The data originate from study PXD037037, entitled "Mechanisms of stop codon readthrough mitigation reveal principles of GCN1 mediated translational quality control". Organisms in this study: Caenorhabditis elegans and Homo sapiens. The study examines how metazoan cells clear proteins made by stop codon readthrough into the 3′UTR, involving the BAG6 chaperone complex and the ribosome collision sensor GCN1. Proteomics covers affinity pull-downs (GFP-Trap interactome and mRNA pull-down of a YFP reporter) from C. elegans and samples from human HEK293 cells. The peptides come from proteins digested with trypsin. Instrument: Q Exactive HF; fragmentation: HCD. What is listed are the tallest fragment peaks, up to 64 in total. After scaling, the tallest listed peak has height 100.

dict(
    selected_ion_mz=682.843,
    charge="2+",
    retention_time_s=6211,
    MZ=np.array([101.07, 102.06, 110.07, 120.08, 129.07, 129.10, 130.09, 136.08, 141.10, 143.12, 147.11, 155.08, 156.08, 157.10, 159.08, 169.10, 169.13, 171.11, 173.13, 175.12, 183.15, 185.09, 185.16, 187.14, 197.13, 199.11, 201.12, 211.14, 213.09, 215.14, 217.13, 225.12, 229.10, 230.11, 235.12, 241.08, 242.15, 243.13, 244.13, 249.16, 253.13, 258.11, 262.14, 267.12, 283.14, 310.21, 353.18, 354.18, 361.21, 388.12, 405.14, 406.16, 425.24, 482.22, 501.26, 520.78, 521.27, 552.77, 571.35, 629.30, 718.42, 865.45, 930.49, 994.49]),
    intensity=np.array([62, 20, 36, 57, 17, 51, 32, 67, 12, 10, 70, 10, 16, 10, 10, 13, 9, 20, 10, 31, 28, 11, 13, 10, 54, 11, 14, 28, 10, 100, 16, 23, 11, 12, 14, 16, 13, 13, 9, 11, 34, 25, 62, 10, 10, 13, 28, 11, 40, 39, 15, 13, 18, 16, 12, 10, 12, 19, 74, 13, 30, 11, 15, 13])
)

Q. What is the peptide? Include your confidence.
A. EIQEM[Oxidation]FPIVDK, very high

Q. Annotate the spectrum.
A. 147.11 = y1, 262.14 = y2, 361.21 = y3, 571.35 = y5, 718.42 = y6, 865.45 = y7, 994.49 = y8, 243.13 = b2, 129.10 = y1-H2O, 130.09 = y1-NH3, 244.13 = y2-H2O, 930.49 = y8-CH4SO, 552.77 = y9-H2O(2+), 225.12 = b2-H2O, 353.18 = b3-H2O, 482.22 = b4-H2O, 102.06 = a1, 215.14 = a2, 183.15 = int(PI-CO), 211.14 = int(PI), 230.11 = int(QE-CO), 242.15 = int(IQ), 258.11 = int(QE), 310.21 = int(PIV), 405.14 = int(QEM[Oxidation]), 425.24 = int(PIVD), 101.07 = immonium Q, 120.08 = immonium F

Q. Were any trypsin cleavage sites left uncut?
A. No site was missed.